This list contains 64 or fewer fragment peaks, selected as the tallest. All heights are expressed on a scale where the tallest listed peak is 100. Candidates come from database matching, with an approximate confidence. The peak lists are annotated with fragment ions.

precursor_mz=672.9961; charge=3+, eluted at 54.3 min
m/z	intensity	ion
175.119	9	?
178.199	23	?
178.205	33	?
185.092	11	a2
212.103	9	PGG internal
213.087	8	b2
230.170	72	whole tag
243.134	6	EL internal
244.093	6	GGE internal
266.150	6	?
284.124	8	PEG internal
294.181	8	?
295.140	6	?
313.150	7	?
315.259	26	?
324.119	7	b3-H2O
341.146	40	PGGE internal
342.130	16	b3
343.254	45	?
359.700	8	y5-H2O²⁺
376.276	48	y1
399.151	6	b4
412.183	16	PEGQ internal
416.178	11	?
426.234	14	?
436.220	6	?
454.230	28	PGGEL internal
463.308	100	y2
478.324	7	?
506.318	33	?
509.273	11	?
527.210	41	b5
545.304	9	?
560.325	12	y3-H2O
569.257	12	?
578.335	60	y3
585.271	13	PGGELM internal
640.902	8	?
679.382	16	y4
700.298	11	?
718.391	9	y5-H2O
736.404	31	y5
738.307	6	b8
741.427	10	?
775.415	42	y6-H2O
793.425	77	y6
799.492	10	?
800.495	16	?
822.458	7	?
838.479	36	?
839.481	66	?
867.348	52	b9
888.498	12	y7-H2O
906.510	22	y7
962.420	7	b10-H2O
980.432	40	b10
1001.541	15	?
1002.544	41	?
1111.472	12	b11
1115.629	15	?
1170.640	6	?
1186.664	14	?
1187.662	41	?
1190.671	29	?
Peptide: DPEGQPGGELMLGGTDSK(+229.16) (confidence 99%)
Chemical formula: C81[13C]4H138N21[15N]O32S; Matched intensity: 59%; Cleavages seen: 14 of 17; Precursor neutral mass: 2015.966 Da; Order taken from the database: D1-P2, P6-G8

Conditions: Source organism: Mus musculus. Conditions of this sample: run type: fraction series; material: liver; genotype: Hlcs floxed; time: 24 h fasted; tmt mix: eGFP-injected control and iCre-injected Hlcs liver knockout; fraction: 7. Peptides were generated by digestion with trypsin. These are HCD spectra acquired on Orbitrap Fusion Lumos.